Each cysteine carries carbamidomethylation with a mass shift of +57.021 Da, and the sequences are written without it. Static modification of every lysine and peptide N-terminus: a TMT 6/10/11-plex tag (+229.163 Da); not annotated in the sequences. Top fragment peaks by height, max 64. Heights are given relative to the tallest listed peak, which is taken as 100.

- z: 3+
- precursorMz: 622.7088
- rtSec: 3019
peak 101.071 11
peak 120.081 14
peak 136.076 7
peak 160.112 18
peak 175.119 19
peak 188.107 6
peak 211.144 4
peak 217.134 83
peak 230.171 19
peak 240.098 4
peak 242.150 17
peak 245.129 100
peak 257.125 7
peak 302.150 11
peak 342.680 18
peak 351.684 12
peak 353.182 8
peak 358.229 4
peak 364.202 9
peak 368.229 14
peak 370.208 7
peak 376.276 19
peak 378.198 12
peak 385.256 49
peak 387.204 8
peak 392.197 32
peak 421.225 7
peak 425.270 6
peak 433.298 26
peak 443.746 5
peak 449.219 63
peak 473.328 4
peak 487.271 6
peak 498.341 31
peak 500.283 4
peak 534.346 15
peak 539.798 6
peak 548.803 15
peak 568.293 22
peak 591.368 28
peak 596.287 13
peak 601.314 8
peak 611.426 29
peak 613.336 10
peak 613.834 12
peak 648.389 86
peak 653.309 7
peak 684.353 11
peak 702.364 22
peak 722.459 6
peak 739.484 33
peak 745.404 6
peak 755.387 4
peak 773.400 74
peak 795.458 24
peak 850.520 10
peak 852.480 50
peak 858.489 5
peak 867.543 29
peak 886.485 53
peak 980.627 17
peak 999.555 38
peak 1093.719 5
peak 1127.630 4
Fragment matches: 175.119 y1 +R, 385.256 y3 +PL, 498.341 y4 +L, 611.426 y5 +L, 739.484 y6 +Q, 867.543 y7 +Q, 980.627 y8 +L, 1093.719 y9 +I, 358.229 b1 +Q, 487.271 b2 +E, 601.314 b3 +N, 702.364 b4 +T, 773.400 b5 +A, 886.485 b6 +I, 1127.630 b8 +LQ, 368.229 y3-NH3, 722.459 y6-NH3, 850.520 y7-NH3, 684.353 b4-H2O, 755.387 b5-H2O, 745.404 a5, 858.489 a6, 370.208 internal LQQ, 101.071 imm Q, 230.171 whole tag
Top hit: QENTAILQQLLPLR, 0.99
PTMs: only the fixed ones
Explained intensity: 36%
Source protein: Neurolysin, mitochondrial (Nln, P42676)
Organism: Rattus norvegicus
Observed mass: 1865.105 Da
Residues the ladder does not order: P12-L13

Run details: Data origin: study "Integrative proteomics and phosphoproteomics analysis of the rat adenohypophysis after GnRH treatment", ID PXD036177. Species sampled: Rattus norvegicus. Sample details: material: adenohypophysis; multiplexed conditions: negative control and GnRH (gonadorelin) treated. Cleavage enzyme: trypsin. Measured on Q Exactive HF (HCD).